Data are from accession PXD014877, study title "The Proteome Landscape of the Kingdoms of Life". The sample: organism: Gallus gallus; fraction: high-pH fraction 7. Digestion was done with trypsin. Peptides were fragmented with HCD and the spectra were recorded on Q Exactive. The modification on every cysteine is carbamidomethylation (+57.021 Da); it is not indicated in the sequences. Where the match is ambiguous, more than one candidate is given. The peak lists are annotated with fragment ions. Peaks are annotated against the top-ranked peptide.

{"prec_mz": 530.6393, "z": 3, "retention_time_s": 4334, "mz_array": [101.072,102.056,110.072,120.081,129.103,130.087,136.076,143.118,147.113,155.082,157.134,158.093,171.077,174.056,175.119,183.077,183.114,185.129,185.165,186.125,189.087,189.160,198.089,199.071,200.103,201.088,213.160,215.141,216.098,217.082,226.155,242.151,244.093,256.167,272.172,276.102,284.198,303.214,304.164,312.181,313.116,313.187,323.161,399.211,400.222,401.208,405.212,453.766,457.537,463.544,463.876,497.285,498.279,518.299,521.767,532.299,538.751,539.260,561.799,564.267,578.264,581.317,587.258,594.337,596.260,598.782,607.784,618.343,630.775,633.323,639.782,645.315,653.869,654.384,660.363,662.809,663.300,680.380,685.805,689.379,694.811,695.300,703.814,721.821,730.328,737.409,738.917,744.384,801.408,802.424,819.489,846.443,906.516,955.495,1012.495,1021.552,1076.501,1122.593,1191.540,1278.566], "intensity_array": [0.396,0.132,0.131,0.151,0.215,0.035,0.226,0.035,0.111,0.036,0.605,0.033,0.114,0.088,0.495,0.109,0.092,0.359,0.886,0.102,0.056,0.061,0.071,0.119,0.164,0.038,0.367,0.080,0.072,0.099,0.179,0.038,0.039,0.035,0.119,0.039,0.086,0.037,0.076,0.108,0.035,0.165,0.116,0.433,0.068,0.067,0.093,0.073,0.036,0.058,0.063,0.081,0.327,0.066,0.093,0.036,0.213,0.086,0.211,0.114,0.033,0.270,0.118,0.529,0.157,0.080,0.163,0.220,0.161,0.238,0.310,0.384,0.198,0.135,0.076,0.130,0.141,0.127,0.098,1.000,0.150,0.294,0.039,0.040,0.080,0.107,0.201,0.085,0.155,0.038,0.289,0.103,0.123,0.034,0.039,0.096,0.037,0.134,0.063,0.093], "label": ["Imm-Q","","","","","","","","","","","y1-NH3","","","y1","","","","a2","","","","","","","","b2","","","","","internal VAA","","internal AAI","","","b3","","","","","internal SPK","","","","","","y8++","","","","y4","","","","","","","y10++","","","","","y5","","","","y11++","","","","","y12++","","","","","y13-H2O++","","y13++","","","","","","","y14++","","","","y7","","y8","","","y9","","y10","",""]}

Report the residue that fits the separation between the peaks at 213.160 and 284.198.
A gap of 71.038 fits alanine (A), residue mass 71.037.

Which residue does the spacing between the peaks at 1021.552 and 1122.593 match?
For a gap of 101.041, the match is threonine (T), with residue mass 101.048.

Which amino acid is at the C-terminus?
R, arginine.

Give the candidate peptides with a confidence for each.
IVAAITDSPKPPPQR
Confidence in the match: 0.99
Next best: n/a

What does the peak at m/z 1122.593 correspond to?
At m/z 1122.593: y10, corresponding to the last 10 residues (TDSPKPPPQR), charge 1+.